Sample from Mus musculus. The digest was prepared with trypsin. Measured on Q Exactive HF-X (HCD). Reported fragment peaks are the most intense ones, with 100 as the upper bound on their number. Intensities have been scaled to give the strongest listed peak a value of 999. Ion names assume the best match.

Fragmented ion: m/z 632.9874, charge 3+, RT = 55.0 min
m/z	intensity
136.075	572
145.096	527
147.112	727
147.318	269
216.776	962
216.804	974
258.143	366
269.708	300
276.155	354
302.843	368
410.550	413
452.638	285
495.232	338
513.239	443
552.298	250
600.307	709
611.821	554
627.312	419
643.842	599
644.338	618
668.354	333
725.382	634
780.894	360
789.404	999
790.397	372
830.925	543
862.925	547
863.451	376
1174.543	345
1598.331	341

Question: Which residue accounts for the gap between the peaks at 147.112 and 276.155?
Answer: The residue matching the gap of 129.043 is glutamate (E), residue mass 129.043.

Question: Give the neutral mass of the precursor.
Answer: Result 1895.940 Da; calc: (m/z − 1.00728) × 3.

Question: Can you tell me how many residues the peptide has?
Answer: Residues: 16.

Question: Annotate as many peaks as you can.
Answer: y_1 at 147.112, y_2 at 276.155, y_4 at 552.298, y_10^2+ at 611.821, y_11^2+ at 668.354, y_12^2+ at 725.382, y_13^2+ at 789.404, y_14^2+ at 862.925, y_2-H2O at 258.143, y_13-NH3^2+ at 780.894, y_14-CH4SO^2+ at 830.925, a_2 at 145.096, p-NH3^3+ at 627.312, imm. Y at 136.075

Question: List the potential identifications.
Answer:
1. ATM[+15.9949]QNLNDRLATYLEK: very high, 99%

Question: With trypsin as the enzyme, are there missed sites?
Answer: 1 found, after R9.

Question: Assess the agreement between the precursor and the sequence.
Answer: Theoretical m/z 632.9876; mass error -0.4 ppm.

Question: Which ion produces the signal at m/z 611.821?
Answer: m/z 611.821 is identified as y_10^2+, representing the last 10 residues (NDRLATYLEK), charge 2+.

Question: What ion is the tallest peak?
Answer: The peak at m/z 789.404 is assigned to y_13^2+, which represents the last 13 residues (QNLNDRLATYLEK), charge 2+.